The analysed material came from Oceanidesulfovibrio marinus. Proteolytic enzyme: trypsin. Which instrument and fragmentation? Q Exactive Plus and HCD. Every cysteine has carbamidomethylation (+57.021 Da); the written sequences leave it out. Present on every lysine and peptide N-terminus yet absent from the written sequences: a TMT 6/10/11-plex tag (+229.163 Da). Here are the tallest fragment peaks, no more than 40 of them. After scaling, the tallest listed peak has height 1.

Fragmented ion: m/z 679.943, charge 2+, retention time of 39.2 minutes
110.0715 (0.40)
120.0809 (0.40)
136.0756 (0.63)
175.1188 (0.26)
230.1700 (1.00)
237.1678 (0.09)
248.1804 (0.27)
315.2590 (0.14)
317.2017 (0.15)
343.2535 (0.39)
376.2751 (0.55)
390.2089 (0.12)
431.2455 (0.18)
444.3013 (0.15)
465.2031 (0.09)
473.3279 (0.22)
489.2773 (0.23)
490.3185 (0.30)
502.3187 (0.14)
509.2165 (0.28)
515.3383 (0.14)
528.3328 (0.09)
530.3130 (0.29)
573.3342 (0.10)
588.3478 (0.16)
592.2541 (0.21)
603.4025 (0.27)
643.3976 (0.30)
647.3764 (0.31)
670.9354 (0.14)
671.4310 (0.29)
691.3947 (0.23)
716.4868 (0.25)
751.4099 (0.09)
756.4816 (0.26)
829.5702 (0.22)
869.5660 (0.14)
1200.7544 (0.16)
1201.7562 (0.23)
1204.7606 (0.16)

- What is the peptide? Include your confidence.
  SNVLLLNK
Confidence: confident

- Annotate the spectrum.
  230.1700 = whole tag, 317.2017 = b1, 376.2751 = y1, 431.2455 = b2, 490.3185 = y2, 502.3187 = a3, 530.3130 = b3, 603.4025 = y3, 643.3976 = b4, 670.9354 = parent-18^2+, 671.4310 = parent-17^2+, 716.4868 = y4, 756.4816 = b5, 829.5702 = y5, 869.5660 = b6

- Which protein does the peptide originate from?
  Aspartate carbamoyltransferase (pyrB, A0ABX6NJ78), residues 179 to 186.

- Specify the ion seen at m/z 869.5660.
  The signal at m/z 869.5660 is annotated b6: the first 6 residues (SNVLLL), charge 1+.

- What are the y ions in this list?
  y1, y2, y3, y4 and y5.